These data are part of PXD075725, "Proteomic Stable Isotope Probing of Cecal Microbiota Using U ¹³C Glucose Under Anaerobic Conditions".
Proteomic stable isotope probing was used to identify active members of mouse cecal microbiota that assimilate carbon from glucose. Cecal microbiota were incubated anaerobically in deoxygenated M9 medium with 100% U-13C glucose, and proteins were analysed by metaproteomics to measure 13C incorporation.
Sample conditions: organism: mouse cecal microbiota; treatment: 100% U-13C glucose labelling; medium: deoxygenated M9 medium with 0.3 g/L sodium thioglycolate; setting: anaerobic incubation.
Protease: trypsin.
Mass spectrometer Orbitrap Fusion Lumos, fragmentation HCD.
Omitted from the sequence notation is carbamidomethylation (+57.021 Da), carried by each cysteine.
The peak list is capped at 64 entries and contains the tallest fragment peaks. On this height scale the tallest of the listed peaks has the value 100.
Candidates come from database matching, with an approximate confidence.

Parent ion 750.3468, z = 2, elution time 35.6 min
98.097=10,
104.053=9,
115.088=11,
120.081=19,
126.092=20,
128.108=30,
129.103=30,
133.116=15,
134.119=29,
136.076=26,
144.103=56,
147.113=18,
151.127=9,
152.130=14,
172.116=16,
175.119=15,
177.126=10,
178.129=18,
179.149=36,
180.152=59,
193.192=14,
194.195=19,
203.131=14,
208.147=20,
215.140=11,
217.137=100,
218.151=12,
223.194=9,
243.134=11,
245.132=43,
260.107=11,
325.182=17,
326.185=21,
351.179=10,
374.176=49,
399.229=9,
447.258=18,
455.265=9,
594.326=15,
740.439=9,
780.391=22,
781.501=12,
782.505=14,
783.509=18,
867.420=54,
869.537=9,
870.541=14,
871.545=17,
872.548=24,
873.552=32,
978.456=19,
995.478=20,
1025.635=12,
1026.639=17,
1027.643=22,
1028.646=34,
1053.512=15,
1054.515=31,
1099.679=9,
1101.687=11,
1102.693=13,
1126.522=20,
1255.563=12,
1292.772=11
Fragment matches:
147.11 → y1
218.15 → y2
447.26 → y4
594.33 → y5
780.39 → y7
1255.56 → y11
245.13 → b2
129.10 → y1-18
217.14 → a2
104.05 → imm(M)
120.08 → imm(F)
First choice: MLDMQTGEFTQAK - 99%
Modifications: none; Chemical formula: C63H102N16O22S2; Calculated monoisotopic mass: 1498.6796 Da; Explained intensity: 22%; Backbone bonds with an ion: 6 of 12